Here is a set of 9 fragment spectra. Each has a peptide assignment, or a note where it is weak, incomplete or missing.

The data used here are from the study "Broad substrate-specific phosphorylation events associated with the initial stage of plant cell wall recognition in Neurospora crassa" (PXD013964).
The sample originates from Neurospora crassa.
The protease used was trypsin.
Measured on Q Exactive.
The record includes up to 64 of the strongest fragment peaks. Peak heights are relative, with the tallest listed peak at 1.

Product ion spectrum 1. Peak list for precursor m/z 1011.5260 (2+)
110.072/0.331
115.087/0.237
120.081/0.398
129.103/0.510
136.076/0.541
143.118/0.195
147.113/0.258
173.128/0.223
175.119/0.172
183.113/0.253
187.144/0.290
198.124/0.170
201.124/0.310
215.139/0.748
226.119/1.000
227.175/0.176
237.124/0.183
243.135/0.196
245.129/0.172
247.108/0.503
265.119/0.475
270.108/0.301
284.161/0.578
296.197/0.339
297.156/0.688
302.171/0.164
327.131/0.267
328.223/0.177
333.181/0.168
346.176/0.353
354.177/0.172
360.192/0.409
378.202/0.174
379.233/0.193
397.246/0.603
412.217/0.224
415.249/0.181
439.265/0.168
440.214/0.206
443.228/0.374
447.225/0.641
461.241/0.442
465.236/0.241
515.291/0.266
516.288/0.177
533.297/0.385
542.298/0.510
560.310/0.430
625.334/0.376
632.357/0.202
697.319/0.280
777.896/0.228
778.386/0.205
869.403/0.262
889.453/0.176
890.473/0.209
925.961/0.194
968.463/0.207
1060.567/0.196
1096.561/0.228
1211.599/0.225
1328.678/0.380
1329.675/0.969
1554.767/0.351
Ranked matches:
1. GIPQAPFVDKVEDYVTSR as its M+1 isotope (90%)
PTMs: none; Formula: C91H141N23O29; Backbone bonds with an ion: 8 of 17; Taxon: Neurospora crassa; Measured neutral mass: 2021.037 Da (M+1 peak)
Annotated peaks:
110.072/0.331 none
115.087/0.237 none
120.081/0.398 immonium F
129.103/0.510 none
136.076/0.541 immonium Y
143.118/0.195 a2
147.113/0.258 none
173.128/0.223 none
175.119/0.172 y1
183.113/0.253 none
187.144/0.290 none
198.124/0.170 none
201.124/0.310 none
215.139/0.748 none
226.119/1.000 none
227.175/0.176 none
237.124/0.183 none
243.135/0.196 none
245.129/0.172 y2-NH3
247.108/0.503 none
265.119/0.475 none
270.108/0.301 none
284.161/0.578 none
296.197/0.339 none
297.156/0.688 none
302.171/0.164 none
327.131/0.267 none
328.223/0.177 none
333.181/0.168 none
346.176/0.353 y3-NH3
354.177/0.172 none
360.192/0.409 none
378.202/0.174 none
379.233/0.193 none
397.246/0.603 none
412.217/0.224 none
415.249/0.181 none
439.265/0.168 none
440.214/0.206 none
443.228/0.374 none
447.225/0.641 none
461.241/0.442 none
465.236/0.241 none
515.291/0.266 none
516.288/0.177 none
533.297/0.385 none
542.298/0.510 none
560.310/0.430 none
625.334/0.376 y5
632.357/0.202 none
697.319/0.280 none
777.896/0.228 y13^2
778.386/0.205 none
869.403/0.262 y7
889.453/0.176 none
890.473/0.209 none
925.961/0.194 y16^2
968.463/0.207 y8
1060.567/0.196 none
1096.561/0.228 y9
1211.599/0.225 y10
1328.678/0.380 none
1329.675/0.969 none
1554.767/0.351 y13

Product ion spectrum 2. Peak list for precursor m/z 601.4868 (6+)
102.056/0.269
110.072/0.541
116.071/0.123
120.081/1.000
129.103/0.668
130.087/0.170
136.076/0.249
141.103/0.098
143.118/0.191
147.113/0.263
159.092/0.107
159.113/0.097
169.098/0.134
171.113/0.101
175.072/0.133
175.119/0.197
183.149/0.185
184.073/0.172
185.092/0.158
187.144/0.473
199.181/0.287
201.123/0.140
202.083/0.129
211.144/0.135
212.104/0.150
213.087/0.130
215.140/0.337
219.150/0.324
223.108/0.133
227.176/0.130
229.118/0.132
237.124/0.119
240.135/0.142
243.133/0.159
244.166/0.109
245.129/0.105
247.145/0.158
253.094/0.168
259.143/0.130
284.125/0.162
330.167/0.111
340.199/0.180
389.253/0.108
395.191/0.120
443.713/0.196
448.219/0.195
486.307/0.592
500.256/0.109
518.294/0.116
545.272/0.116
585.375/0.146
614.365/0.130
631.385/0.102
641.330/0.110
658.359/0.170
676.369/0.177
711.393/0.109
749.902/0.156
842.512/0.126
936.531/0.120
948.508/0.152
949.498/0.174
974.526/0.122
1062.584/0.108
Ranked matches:
1. FVNSPLLETLDPAHQTVHDLFEASVEKVPNKK as its M+1 isotope (85%)
PTMs: none; Formula: C163H256N42O50; Backbone bonds with an ion: 9 of 31; Taxon: Neurospora crassa; Measured neutral mass: 3602.877 Da (M+1 peak)
Annotated peaks:
102.056/0.269 immonium E
110.072/0.541 immonium H
116.071/0.123 none
120.081/1.000 immonium F
129.103/0.668 y1-H2O
130.087/0.170 y1-NH3
136.076/0.249 none
141.103/0.098 none
143.118/0.191 none
147.113/0.263 y1
159.092/0.107 none
159.113/0.097 none
169.098/0.134 none
171.113/0.101 none
175.072/0.133 none
175.119/0.197 none
183.149/0.185 none
184.073/0.172 none
185.092/0.158 none
187.144/0.473 none
199.181/0.287 none
201.123/0.140 none
202.083/0.129 none
211.144/0.135 none
212.104/0.150 none
213.087/0.130 none
215.140/0.337 none
219.150/0.324 a2
223.108/0.133 none
227.176/0.130 none
229.118/0.132 none
237.124/0.119 none
240.135/0.142 none
243.133/0.159 none
244.166/0.109 none
245.129/0.105 none
247.145/0.158 b2
253.094/0.168 none
259.143/0.130 none
284.125/0.162 int(DPA)
330.167/0.111 int(TLD)
340.199/0.180 int(PNK)
389.253/0.108 y3
395.191/0.120 none
443.713/0.196 none
448.219/0.195 b4
486.307/0.592 y4
500.256/0.109 none
518.294/0.116 none
545.272/0.116 b5
585.375/0.146 y5
614.365/0.130 none
631.385/0.102 none
641.330/0.110 b6-NH3
658.359/0.170 b6
676.369/0.177 none
711.393/0.109 none
749.902/0.156 none
842.512/0.126 y7
936.531/0.120 none
948.508/0.152 none
949.498/0.174 none
974.526/0.122 none
1062.584/0.108 none

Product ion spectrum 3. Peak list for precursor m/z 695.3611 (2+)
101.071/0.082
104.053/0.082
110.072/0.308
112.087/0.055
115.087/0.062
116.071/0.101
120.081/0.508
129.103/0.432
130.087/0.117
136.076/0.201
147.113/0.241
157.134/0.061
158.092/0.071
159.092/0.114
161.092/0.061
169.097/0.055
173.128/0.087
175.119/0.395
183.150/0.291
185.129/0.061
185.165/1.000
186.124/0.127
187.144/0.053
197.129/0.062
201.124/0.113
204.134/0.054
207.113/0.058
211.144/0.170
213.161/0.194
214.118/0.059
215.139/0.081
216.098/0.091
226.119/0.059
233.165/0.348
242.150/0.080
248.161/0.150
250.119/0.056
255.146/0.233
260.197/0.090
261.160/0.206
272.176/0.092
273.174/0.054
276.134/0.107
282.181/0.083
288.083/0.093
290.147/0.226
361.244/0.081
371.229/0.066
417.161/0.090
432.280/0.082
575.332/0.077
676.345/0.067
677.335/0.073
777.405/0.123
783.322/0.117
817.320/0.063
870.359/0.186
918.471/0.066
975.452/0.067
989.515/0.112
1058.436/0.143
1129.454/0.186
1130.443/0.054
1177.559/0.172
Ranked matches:
1. VIGDDLSDE(me)AITK (75%)
2. VIGDDLSD(me)EAITK (10%)
The site of the modification is ambiguous.
Taxon: Neurospora crassa; Measured neutral mass: 1388.708 Da
Annotated peaks (top candidate):
101.071/0.082 none
104.053/0.082 none
110.072/0.308 none
112.087/0.055 none
115.087/0.062 none
116.071/0.101 none
120.081/0.508 none
129.103/0.432 y1-H2O
130.087/0.117 y1-NH3
136.076/0.201 none
147.113/0.241 y1
157.134/0.061 none
158.092/0.071 none
159.092/0.114 none
161.092/0.061 none
169.097/0.055 none
173.128/0.087 none
175.119/0.395 none
183.150/0.291 none
185.129/0.061 none
185.165/1.000 a2
186.124/0.127 none
187.144/0.053 none
197.129/0.062 none
201.124/0.113 none
204.134/0.054 none
207.113/0.058 none
211.144/0.170 none
213.161/0.194 b2
214.118/0.059 none
215.139/0.081 none
216.098/0.091 none
226.119/0.059 none
233.165/0.348 none
242.150/0.080 none
248.161/0.150 y2
250.119/0.056 none
255.146/0.233 none
260.197/0.090 none
261.160/0.206 none
272.176/0.092 none
273.174/0.054 none
276.134/0.107 none
282.181/0.083 none
288.083/0.093 int(GDD)
290.147/0.226 none
361.244/0.081 y3
371.229/0.066 none
417.161/0.090 int(SDE(me)A)
432.280/0.082 y4
575.332/0.077 y5
676.345/0.067 none
677.335/0.073 none
777.405/0.123 y7
783.322/0.117 none
817.320/0.063 none
870.359/0.186 none
918.471/0.066 none
975.452/0.067 none
989.515/0.112 none
1058.436/0.143 none
1129.454/0.186 none
1130.443/0.054 none
1177.559/0.172 y11

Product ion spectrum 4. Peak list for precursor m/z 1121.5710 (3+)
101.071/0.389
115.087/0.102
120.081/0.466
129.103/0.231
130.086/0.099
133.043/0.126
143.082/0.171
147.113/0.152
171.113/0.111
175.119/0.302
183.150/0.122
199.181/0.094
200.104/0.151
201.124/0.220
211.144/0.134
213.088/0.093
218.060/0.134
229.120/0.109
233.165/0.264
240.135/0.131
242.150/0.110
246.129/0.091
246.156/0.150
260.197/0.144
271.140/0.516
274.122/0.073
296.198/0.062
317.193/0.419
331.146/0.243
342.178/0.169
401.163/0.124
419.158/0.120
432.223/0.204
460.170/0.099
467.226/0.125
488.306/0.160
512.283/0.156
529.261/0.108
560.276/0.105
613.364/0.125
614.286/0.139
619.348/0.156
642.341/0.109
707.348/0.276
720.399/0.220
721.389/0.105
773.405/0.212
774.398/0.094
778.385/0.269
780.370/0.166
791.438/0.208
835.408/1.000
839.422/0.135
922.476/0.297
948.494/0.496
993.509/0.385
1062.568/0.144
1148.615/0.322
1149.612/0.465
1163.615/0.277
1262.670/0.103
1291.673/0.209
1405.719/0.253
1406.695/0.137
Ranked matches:
1. AAQAGLNFIKLDGDIGC(cam)LVN(deam)GAGLAMATMDIIK (75%)
2. AAQAGLNFIKLDGDIGC(cam)LVNGAGLAMATMDIIK as its M+1 isotope (10%)
Deamidation and a 13C precursor both add about 1 Da.
Taxon: Neurospora crassa; Measured neutral mass: 3361.691 Da
Annotated peaks (top candidate):
101.071/0.389 immonium Q
115.087/0.102 a2
120.081/0.466 immonium F
129.103/0.231 y1-H2O
130.086/0.099 y1-NH3
133.043/0.126 immonium C(cam)
143.082/0.171 b2
147.113/0.152 y1
171.113/0.111 none
175.119/0.302 none
183.150/0.122 none
199.181/0.094 none
200.104/0.151 none
201.124/0.220 none
211.144/0.134 none
213.088/0.093 none
218.060/0.134 none
229.120/0.109 none
233.165/0.264 none
240.135/0.131 none
242.150/0.110 int(AGL)
246.129/0.091 none
246.156/0.150 none
260.197/0.144 y2
271.140/0.516 b3
274.122/0.073 int(AMA)
296.198/0.062 none
317.193/0.419 none
331.146/0.243 int(IGC(cam))
342.178/0.169 b4
401.163/0.124 none
419.158/0.120 int(ATMD)
432.223/0.204 int(GLNF)
460.170/0.099 none
467.226/0.125 none
488.306/0.160 y4
512.283/0.156 b6
529.261/0.108 none
560.276/0.105 none
613.364/0.125 none
614.286/0.139 none
619.348/0.156 y5
642.341/0.109 none
707.348/0.276 none
720.399/0.220 y6
721.389/0.105 none
773.405/0.212 b8
774.398/0.094 y7-NH3
778.385/0.269 none
780.370/0.166 none
791.438/0.208 y7
835.408/1.000 none
839.422/0.135 none
922.476/0.297 y8
948.494/0.496 none
993.509/0.385 y9
1062.568/0.144 none
1148.615/0.322 none
1149.612/0.465 none
1163.615/0.277 y11
1262.670/0.103 none
1291.673/0.209 y13
1405.719/0.253 none
1406.695/0.137 y14

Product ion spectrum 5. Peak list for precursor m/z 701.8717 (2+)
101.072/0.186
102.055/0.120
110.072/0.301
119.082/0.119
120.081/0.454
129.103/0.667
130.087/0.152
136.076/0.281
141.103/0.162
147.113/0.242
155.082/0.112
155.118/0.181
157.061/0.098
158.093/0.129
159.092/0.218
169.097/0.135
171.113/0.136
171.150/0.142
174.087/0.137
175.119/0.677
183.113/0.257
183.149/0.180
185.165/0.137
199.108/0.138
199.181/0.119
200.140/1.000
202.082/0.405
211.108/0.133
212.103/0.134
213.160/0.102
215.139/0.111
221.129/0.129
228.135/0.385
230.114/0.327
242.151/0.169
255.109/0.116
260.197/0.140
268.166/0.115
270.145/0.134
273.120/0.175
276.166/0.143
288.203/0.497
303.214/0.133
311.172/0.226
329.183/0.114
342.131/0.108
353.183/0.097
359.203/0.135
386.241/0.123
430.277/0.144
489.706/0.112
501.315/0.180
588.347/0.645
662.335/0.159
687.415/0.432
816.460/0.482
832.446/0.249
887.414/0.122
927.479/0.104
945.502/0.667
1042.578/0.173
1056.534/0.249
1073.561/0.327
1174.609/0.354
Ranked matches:
1. NLTQEEVSAALAR as its M+1 isotope (99%)
PTMs: none; Formula: C58H100N18O22; Backbone bonds with an ion: 9 of 12; Taxon: Neurospora crassa; Measured neutral mass: 1401.729 Da (M+1 peak)
Annotated peaks:
101.072/0.186 immonium Q
102.055/0.120 immonium E
110.072/0.301 none
119.082/0.119 none
120.081/0.454 none
129.103/0.667 none
130.087/0.152 none
136.076/0.281 none
141.103/0.162 none
147.113/0.242 none
155.082/0.112 none
155.118/0.181 none
157.061/0.098 none
158.093/0.129 y1-NH3
159.092/0.218 none
169.097/0.135 none
171.113/0.136 none
171.150/0.142 none
174.087/0.137 none
175.119/0.677 y1
183.113/0.257 none
183.149/0.180 none
185.165/0.137 none
199.108/0.138 none
199.181/0.119 none
200.140/1.000 a2
202.082/0.405 none
211.108/0.133 b2-NH3
212.103/0.134 int(TQ-H2O)
213.160/0.102 none
215.139/0.111 int(LT)
221.129/0.129 none
228.135/0.385 b2
230.114/0.327 int(TQ)
242.151/0.169 none
255.109/0.116 none
260.197/0.140 none
268.166/0.115 none
270.145/0.134 none
273.120/0.175 none
276.166/0.143 none
288.203/0.497 none
303.214/0.133 none
311.172/0.226 b3-H2O
329.183/0.114 b3
342.131/0.108 none
353.183/0.097 none
359.203/0.135 none
386.241/0.123 none
430.277/0.144 y4
489.706/0.112 none
501.315/0.180 y5
588.347/0.645 y6
662.335/0.159 none
687.415/0.432 y7
816.460/0.482 y8
832.446/0.249 none
887.414/0.122 none
927.479/0.104 none
945.502/0.667 y9
1042.578/0.173 none
1056.534/0.249 y10-NH3
1073.561/0.327 y10
1174.609/0.354 y11

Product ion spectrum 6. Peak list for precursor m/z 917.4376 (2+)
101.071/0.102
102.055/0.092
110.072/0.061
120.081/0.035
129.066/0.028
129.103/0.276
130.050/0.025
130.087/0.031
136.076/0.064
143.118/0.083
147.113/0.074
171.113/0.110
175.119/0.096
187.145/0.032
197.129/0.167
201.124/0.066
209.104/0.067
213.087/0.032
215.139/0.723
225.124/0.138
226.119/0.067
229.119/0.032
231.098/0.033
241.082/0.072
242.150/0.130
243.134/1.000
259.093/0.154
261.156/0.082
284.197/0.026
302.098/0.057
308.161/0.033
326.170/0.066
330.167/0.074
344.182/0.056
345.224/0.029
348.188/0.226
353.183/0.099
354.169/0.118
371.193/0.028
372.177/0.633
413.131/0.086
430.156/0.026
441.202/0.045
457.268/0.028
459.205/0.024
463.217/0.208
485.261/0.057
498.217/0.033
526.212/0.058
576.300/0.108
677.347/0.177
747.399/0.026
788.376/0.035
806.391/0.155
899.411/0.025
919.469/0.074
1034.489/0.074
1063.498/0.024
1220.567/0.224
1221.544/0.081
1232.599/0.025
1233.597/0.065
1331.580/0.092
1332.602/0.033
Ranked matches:
1. LEELQGEDIETLDSNK as its M+1 isotope (80%)
2. LEELQ(deam)GEDIETLDSNK (15%)
Deamidation and a 13C precursor both add about 1 Da.
Taxon: Neurospora crassa; Measured neutral mass: 1832.861 Da (M+1 peak)
Annotated peaks (top candidate):
101.071/0.102 immonium Q
102.055/0.092 immonium E
110.072/0.061 none
120.081/0.035 none
129.066/0.028 none
129.103/0.276 y1-H2O
130.050/0.025 none
130.087/0.031 y1-NH3
136.076/0.064 none
143.118/0.083 none
147.113/0.074 y1
171.113/0.110 none
175.119/0.096 none
187.145/0.032 none
197.129/0.167 none
201.124/0.066 int(DI-CO)
209.104/0.067 none
213.087/0.032 int(ET-H2O)
215.139/0.723 a2
225.124/0.138 b2-H2O
226.119/0.067 none
229.119/0.032 int(DI)
231.098/0.033 int(ET)
241.082/0.072 int(EE-H2O)
242.150/0.130 int(LQ)
243.134/1.000 b2
259.093/0.154 int(EE)
261.156/0.082 y2
284.197/0.026 none
302.098/0.057 int(GED)
308.161/0.033 none
326.170/0.066 none
330.167/0.074 int(TLD)
344.182/0.056 a3
345.224/0.029 none
348.188/0.226 y3
353.183/0.099 int(ELQ-H2O)
354.169/0.118 b3-H2O
371.193/0.028 int(ELQ)
372.177/0.633 b3
413.131/0.086 none
430.156/0.026 int(QGED)
441.202/0.045 none
457.268/0.028 a4
459.205/0.024 none
463.217/0.208 y4
485.261/0.057 b4
498.217/0.033 none
526.212/0.058 none
576.300/0.108 y5
677.347/0.177 y6
747.399/0.026 none
788.376/0.035 y7-H2O
806.391/0.155 y7
899.411/0.025 none
919.469/0.074 y8
1034.489/0.074 none
1063.498/0.024 none
1220.567/0.224 y11
1221.544/0.081 none
1232.599/0.025 none
1233.597/0.065 none
1331.580/0.092 none
1332.602/0.033 none

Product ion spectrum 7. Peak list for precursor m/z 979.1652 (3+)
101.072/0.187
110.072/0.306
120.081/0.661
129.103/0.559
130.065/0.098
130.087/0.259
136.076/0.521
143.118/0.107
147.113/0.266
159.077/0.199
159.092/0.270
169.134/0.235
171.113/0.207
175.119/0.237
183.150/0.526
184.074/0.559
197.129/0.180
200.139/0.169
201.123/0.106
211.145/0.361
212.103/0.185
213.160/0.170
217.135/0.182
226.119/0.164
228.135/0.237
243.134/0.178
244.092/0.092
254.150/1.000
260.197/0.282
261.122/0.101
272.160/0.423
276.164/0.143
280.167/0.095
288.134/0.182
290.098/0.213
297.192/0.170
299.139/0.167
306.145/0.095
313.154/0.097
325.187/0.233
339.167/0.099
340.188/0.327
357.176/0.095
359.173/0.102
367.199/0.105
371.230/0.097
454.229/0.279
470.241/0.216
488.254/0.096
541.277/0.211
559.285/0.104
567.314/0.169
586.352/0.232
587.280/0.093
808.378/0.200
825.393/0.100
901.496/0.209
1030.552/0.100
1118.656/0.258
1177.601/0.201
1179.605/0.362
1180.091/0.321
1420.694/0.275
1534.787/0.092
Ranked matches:
1. LGTASFPLENLEEINEFENERLELK as its M+1 isotope (85%)
PTMs: none; Formula: C130H204N32O45; Backbone bonds with an ion: 7 of 24; Taxon: Neurospora crassa; Measured neutral mass: 2934.474 Da (M+1 peak)
Annotated peaks:
101.072/0.187 none
110.072/0.306 none
120.081/0.661 immonium F
129.103/0.559 y1-H2O
130.065/0.098 none
130.087/0.259 y1-NH3
136.076/0.521 none
143.118/0.107 a2
147.113/0.266 y1
159.077/0.199 none
159.092/0.270 none
169.134/0.235 none
171.113/0.207 b2
175.119/0.237 none
183.150/0.526 none
184.074/0.559 none
197.129/0.180 none
200.139/0.169 none
201.123/0.106 none
211.145/0.361 none
212.103/0.185 none
213.160/0.170 none
217.135/0.182 none
226.119/0.164 none
228.135/0.237 none
243.134/0.178 none
244.092/0.092 none
254.150/1.000 b3-H2O
260.197/0.282 y2
261.122/0.101 none
272.160/0.423 b3
276.164/0.143 none
280.167/0.095 none
288.134/0.182 int(ASF-H2O)
290.098/0.213 none
297.192/0.170 none
299.139/0.167 none
306.145/0.095 int(ASF)
313.154/0.097 none
325.187/0.233 b4-H2O
339.167/0.099 int(LEN-H2O)
340.188/0.327 int(PLE)
357.176/0.095 int(LEN)
359.173/0.102 none
367.199/0.105 none
371.230/0.097 y3-H2O
454.229/0.279 int(PLEN)
470.241/0.216 none
488.254/0.096 none
541.277/0.211 none
559.285/0.104 b6-H2O
567.314/0.169 int(PLENL)
586.352/0.232 none
587.280/0.093 none
808.378/0.200 none
825.393/0.100 none
901.496/0.209 none
1030.552/0.100 y8
1118.656/0.258 none
1177.601/0.201 none
1179.605/0.362 y19^2
1180.091/0.321 none
1420.694/0.275 y11
1534.787/0.092 none

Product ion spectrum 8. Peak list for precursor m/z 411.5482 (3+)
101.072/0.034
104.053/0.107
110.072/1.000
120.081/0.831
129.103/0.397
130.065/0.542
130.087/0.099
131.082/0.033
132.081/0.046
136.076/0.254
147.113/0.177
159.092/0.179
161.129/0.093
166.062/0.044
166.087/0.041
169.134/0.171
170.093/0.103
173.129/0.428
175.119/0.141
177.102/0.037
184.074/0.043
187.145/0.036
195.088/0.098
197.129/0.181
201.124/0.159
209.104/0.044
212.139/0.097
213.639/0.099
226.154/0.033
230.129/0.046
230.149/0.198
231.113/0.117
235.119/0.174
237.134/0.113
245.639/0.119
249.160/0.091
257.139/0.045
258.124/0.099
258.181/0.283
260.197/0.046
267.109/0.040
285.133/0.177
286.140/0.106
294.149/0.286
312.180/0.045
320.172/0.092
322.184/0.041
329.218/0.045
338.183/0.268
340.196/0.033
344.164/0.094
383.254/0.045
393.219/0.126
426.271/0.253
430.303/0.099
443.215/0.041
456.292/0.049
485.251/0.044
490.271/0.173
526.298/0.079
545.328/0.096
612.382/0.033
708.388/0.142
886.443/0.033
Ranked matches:
1. TVHFWAPVM(ox)K as its M+1 isotope (99%)
PTMs: oxidation on M9; Formula: C59H86N14O13S; Backbone bonds with an ion: 7 of 9; Taxon: Neurospora crassa; Measured neutral mass: 1231.623 Da (M+1 peak)
Annotated peaks:
101.072/0.034 none
104.053/0.107 immonium M
110.072/1.000 immonium H
120.081/0.831 immonium F
129.103/0.397 y1-H2O
130.065/0.542 none
130.087/0.099 y1-NH3
131.082/0.033 none
132.081/0.046 none
136.076/0.254 none
147.113/0.177 y1
159.092/0.179 immonium W
161.129/0.093 none
166.062/0.044 none
166.087/0.041 none
169.134/0.171 int(PV-CO)
170.093/0.103 none
173.129/0.428 a2
175.119/0.141 none
177.102/0.037 none
184.074/0.043 none
187.145/0.036 none
195.088/0.098 none
197.129/0.181 int(PV)
201.124/0.159 b2
209.104/0.044 none
212.139/0.097 none
213.639/0.099 y4-CH4SO^2
226.154/0.033 none
230.129/0.046 int(WA-CO)
230.149/0.198 y2-CH4SO
231.113/0.117 none
235.119/0.174 none
237.134/0.113 int(VH)
245.639/0.119 y4^2
249.160/0.091 none
257.139/0.045 int(HF-CO)
258.124/0.099 int(WA)
258.181/0.283 none
260.197/0.046 none
267.109/0.040 none
285.133/0.177 int(HF)
286.140/0.106 none
294.149/0.286 y2
312.180/0.045 none
320.172/0.092 b3-H2O
322.184/0.041 none
329.218/0.045 y3-CH4SO
338.183/0.268 b3
340.196/0.033 none
344.164/0.094 int(PVM(ox))
383.254/0.045 none
393.219/0.126 y3
426.271/0.253 y4-CH4SO
430.303/0.099 none
443.215/0.041 none
456.292/0.049 none
485.251/0.044 b4
490.271/0.173 y4
526.298/0.079 none
545.328/0.096 none
612.382/0.033 none
708.388/0.142 none
886.443/0.033 none

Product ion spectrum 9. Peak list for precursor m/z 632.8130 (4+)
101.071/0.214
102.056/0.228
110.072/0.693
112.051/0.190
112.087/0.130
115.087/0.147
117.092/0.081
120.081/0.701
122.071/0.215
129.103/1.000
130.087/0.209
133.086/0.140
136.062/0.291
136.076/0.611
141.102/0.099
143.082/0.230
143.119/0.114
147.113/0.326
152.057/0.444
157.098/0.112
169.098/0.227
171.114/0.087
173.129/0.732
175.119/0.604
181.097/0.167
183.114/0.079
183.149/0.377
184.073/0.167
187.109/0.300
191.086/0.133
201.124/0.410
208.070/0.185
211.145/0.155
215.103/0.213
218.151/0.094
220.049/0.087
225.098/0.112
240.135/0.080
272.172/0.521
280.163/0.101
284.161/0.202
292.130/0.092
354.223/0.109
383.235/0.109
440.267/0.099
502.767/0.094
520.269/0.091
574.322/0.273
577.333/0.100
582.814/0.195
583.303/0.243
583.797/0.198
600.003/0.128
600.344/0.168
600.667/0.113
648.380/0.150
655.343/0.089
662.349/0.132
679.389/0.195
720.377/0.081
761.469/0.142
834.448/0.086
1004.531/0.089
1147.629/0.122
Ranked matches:
1. SLTVGSQEGSGS(ph)PISADILAHHKR as its M+1 isotope (35%)
2. SLT(ph)VGSQEGSGSPISADILAHHKR as its M+1 isotope (15%)
3. SLTVGS(ph)QEGSGSPISADILAHHKR as its M+1 isotope (15%)
4. SLTVGSQEGS(ph)GSPISADILAHHKR as its M+1 isotope (15%)
The site of the modification is ambiguous.
Taxon: Neurospora crassa; Measured neutral mass: 2527.223 Da (M+1 peak)
Annotated peaks (top candidate):
101.071/0.214 immonium Q
102.056/0.228 immonium E
110.072/0.693 immonium H
112.051/0.190 none
112.087/0.130 immonium R-NH3
115.087/0.147 none
117.092/0.081 none
120.081/0.701 none
122.071/0.215 none
129.103/1.000 none
130.087/0.209 none
133.086/0.140 none
136.062/0.291 none
136.076/0.611 none
141.102/0.099 none
143.082/0.230 none
143.119/0.114 none
147.113/0.326 none
152.057/0.444 none
157.098/0.112 none
169.098/0.227 none
171.114/0.087 none
173.129/0.732 a2
175.119/0.604 y1
181.097/0.167 none
183.114/0.079 b2-H2O
183.149/0.377 none
184.073/0.167 none
187.109/0.300 none
191.086/0.133 none
201.124/0.410 b2
208.070/0.185 none
211.145/0.155 none
215.103/0.213 none
218.151/0.094 none
220.049/0.087 none
225.098/0.112 none
240.135/0.080 none
272.172/0.521 none
280.163/0.101 none
284.161/0.202 b3-H2O
292.130/0.092 none
354.223/0.109 none
383.235/0.109 b4-H2O
440.267/0.099 none
502.767/0.094 none
520.269/0.091 none
574.322/0.273 y10^2
577.333/0.100 y4
582.814/0.195 none
583.303/0.243 none
583.797/0.198 none
600.003/0.128 none
600.344/0.168 none
600.667/0.113 none
648.380/0.150 none
655.343/0.089 b7-H2O
662.349/0.132 none
679.389/0.195 y12^2
720.377/0.081 none
761.469/0.142 none
834.448/0.086 none
1004.531/0.089 none
1147.629/0.122 y10